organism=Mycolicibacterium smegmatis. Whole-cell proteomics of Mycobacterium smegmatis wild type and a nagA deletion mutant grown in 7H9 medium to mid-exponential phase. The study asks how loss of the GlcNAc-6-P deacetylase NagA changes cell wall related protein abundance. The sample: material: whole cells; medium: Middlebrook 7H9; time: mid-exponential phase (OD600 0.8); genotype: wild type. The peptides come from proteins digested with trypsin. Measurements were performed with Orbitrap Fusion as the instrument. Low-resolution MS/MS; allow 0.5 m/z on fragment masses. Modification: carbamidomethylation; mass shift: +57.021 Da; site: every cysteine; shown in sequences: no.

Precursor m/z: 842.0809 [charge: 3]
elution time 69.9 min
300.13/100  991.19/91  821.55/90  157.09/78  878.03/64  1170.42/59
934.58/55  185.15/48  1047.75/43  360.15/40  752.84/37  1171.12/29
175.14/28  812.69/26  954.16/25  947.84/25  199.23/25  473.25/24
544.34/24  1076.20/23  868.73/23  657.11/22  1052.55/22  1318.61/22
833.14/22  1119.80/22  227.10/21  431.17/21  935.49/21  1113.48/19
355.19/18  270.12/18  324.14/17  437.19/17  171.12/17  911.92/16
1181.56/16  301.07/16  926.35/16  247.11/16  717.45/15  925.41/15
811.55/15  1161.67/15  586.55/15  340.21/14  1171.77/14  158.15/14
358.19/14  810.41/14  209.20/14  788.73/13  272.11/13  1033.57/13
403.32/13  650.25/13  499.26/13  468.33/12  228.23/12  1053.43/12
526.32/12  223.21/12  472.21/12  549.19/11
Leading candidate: ALDMLLILHADHEQNCSTSTVR - 0.99
Mods: only the fixed ones
Chemical formula: C105H174N32O36S2
Theoretical neutral mass: 2523.2210 Da
Intensity explained: 54%
Bond coverage: 15 of 21
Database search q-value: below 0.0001
Residues the ladder does not order: A1-L2, Q14-N15, S17-V21
Explained peaks: 300.13 b3 | 991.19 y17^2+ | 821.55 y14^2+ | 157.09 y1-H2O or a2 | 878.03 y15^2+ | 1170.42 y20^2+ | 934.58 y16^2+ | 185.15 b2 | 1047.75 y18^2+ | 752.84 y13^2+ | 175.14 y1 | 544.34 b5 | 1052.55 y9 | 1318.61 y11 | 431.17 b4 | 1181.56 y10 | 717.45 y12^2+ | 358.19 y3-NH3 | 810.41 y7 | 272.11 a3 | 650.25 y6 | 1053.43 y9 13C | 526.32 b5-H2O